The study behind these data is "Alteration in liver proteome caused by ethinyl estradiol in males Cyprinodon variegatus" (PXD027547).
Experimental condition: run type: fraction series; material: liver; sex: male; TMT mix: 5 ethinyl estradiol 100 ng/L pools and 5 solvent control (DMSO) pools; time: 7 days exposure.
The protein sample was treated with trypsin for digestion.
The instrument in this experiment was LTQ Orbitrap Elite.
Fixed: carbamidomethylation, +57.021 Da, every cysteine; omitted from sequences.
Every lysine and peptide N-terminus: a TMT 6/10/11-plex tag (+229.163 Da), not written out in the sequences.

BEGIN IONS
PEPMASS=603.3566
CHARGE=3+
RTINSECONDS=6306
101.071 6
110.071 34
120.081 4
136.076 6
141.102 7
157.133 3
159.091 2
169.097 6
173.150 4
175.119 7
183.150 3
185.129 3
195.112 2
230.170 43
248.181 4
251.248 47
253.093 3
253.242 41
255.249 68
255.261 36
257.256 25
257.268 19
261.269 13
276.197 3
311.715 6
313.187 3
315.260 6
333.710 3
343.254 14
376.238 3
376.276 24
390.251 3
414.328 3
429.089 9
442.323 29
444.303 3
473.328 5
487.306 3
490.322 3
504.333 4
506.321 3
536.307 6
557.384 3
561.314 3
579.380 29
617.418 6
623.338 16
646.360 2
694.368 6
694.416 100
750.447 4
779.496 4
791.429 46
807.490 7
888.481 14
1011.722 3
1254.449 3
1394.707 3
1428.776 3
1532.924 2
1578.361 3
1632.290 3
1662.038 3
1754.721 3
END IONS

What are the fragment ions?
ion	m/z
y1 +K	376.28
y2 +C	536.31
y3 +S	623.34
y5 +PA	791.43
y6 +P	888.48
b1 +L	343.25
b2 +V	442.32
b3 +H	579.38
b5 +DL	807.49
a1	315.26
a2	414.33
a5	779.50
internal PA-CO	141.10
internal PA	169.10
internal PP	195.11
internal HD	253.09
immonium H	110.07
intact tag	230.17

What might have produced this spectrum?
LVHDLIPPASCK 99%